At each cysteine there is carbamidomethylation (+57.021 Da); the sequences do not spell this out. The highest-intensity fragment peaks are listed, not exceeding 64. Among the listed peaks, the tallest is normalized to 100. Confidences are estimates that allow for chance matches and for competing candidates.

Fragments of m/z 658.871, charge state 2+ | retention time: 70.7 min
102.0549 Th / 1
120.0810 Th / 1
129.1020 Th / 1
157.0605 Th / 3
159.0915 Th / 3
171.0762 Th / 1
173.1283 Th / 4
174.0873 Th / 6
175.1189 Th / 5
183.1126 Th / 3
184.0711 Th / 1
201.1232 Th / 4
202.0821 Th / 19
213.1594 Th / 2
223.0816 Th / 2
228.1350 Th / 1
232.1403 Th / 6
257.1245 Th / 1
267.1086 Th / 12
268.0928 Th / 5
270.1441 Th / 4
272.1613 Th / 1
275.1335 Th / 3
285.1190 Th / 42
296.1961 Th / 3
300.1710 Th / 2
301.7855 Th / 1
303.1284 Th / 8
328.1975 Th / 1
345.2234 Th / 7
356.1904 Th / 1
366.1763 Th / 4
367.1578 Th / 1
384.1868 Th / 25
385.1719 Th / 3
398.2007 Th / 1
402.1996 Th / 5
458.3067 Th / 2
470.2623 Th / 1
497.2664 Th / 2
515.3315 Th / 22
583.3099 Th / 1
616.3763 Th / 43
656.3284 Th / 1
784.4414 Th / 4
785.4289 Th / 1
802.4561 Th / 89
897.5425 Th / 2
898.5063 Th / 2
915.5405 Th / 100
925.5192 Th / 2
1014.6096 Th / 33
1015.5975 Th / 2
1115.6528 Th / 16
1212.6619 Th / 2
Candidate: NSTVLWTGILGR (99%)
Modifications: none
Monoisotopic mass: 1315.7248 Da
Intensity explained: 89%
Annotation:
- 159.0915: imm(W)
- 173.1283: int TV-28
- 174.0873: a2
- 175.1189: y1
- 183.1126: int TV-18
- 184.0711: b2-18
- 201.1232: int TV
- 202.0821: b2
- 213.1594: int VL
- 232.1403: y2
- 272.1613: int TGI
- 275.1335: a3
- 285.1190: b3-18
- 300.1710: int LW
- 303.1284: b3
- 328.1975: y3-17
- 345.2234: y3
- 384.1868: b4-18
- 385.1719: b4-17
- 402.1996: b4
- 458.3067: y4
- 497.2664: b5-18
- 515.3315: y5
- 616.3763: y6
- 784.4414: y7-18
- 785.4289: y7-17
- 802.4561: y7
- 898.5063: y8-17
- 915.5405: y8
- 1014.6096: y9
- 1115.6528: y10

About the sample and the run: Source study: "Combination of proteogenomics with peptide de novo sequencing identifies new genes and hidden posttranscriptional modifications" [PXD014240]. The sample material stems from Sordaria macrospora. Experimental condition: strain: R19027 (wild type); genotype: wild type; genome: PRJNA391581; material: mycelium; time: 7 days; medium: BMM liquid medium; method: trypsin digestion, pH 8. Protease: trypsin.